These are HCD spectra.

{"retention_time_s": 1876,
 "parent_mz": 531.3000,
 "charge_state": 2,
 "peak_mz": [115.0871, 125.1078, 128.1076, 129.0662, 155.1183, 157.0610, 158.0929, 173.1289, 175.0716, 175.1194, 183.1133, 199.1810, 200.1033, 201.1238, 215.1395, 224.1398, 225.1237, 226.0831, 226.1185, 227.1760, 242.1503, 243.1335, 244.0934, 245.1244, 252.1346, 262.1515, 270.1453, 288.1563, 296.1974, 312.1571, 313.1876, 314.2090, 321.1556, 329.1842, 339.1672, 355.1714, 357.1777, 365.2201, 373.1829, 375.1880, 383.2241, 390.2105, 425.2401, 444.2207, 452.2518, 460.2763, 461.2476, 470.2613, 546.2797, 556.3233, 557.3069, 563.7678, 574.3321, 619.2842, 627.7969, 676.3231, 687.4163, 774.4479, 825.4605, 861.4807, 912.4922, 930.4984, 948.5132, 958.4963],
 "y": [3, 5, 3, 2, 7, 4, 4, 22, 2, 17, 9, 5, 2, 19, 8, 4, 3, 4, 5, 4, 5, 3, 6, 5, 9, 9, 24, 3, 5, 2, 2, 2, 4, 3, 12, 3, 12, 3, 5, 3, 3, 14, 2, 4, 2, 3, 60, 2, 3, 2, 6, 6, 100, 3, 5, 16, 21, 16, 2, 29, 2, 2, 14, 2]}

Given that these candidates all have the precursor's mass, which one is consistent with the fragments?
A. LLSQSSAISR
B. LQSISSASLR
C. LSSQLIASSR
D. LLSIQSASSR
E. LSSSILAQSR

Choice E (LSSSILAQSR). b and y ion matches: 5 for A, 4 for B, 7 for C, 5 for D and 12 for E.

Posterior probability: 99%
Peak assignments: 175.1194 [y1]; 262.1515 [y2]; 390.2105 [y3]; 461.2476 [y4]; 574.3321 [y5]; 687.4163 [y6]; 774.4479 [y7]; 861.4807 [y8]; 948.5132 [y9]; 201.1238 [b2]; 288.1563 [b3]; 375.1880 [b4]; 158.0929 [y1-NH3]; 245.1244 [y2-NH3]; 373.1829 [y3-NH3]; 444.2207 [y4-NH3]; 556.3233 [y5-H2O]; 557.3069 [y5-NH3]; 930.4984 [y9-H2O]; 183.1133 [b2-H2O]; 270.1453 [b3-H2O]; 357.1777 [b4-H2O]; 470.2613 [b5-H2O]; 173.1289 [a2]; 157.0610 [internal SS-H2O]; 175.0716 [internal SS]; 199.1810 [internal IL-CO]; 200.1033 [internal AQ]; 227.1760 [internal IL]; 296.1974 [internal SIL-H2O]; 313.1876 [internal LAQ]; 314.2090 [internal SIL]